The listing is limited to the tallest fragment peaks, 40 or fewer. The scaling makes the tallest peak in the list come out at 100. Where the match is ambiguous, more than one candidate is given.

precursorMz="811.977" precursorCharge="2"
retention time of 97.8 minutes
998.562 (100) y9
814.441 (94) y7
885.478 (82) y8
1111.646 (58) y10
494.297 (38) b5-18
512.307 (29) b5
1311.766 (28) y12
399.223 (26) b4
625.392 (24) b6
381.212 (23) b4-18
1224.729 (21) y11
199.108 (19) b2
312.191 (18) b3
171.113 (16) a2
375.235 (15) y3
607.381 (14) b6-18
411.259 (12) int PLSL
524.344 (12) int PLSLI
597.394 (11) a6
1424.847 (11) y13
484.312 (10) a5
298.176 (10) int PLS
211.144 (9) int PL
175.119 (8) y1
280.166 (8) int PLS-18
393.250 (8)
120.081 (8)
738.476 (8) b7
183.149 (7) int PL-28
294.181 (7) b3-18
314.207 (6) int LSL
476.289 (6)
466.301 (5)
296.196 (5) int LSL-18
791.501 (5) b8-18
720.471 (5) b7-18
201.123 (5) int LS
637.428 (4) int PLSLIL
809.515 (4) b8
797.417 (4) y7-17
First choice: TPLSLILAPNIDLSR (99%)
Mods: none; Elemental formula: C73H127N19O22; Explained intensity: 97%; Bonds covered: 9 of 14; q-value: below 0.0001; Taxon: Paracoccus denitrificans; Residues whose order the peaks leave open: T1-P2, P9-D12, L13-S14

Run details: The sample analysed here came from Paracoccus denitrificans SD1. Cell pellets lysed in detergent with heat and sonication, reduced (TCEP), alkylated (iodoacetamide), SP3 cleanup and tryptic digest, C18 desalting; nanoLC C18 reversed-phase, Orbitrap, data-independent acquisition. Conditions of this sample: material: cells. The enzyme used for digestion was trypsin. Instrument used: Orbitrap Exploris 480. Fragmentation used: HCD.